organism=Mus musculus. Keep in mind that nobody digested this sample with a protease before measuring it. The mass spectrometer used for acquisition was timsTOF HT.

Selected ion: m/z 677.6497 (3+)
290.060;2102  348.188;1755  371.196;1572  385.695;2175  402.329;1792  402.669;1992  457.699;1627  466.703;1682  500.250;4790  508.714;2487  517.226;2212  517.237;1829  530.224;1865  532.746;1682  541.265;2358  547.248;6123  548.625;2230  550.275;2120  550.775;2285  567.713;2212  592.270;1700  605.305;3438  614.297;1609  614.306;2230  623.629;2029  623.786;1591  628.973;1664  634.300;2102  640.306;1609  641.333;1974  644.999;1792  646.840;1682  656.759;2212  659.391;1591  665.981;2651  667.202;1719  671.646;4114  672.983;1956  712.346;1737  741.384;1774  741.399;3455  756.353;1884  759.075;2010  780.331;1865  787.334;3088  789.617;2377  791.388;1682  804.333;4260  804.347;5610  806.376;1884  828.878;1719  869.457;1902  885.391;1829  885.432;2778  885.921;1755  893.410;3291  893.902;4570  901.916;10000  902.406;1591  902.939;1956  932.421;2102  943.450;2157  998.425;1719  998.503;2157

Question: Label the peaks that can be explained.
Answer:
mz,ion
901.916,y15++
547.248,y4
804.347,y6
671.646,precursor-H2O+++
605.305,b11-H2O++
893.410,y15-NH3++
787.334,y6-NH3
885.432,b15++
508.714,y8-NH3++
541.265,b10-H2O++
550.775,b10++ isotope
614.306,b11++
517.226,y8++
998.503,b9
550.275,b10++
932.421,y7
869.457,b8
530.224,y4-NH3
741.384,b7
466.703,y7++
457.699,y7-H2O++
371.196,b7++

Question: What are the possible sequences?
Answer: DLGGRELQETQQERENE (99%)

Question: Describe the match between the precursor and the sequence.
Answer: Error in ppm: -1.4 (calculated m/z 677.6506).

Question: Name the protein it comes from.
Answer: Neurosecretory protein VGF (Vgf, Q0VGU4), residues 348 to 364.

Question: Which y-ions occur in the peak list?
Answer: y4, y6, y7, y8 and y15.

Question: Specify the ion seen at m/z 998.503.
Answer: m/z 998.503 is b9: the first 9 residues (DLGGRELQE), charge 1+.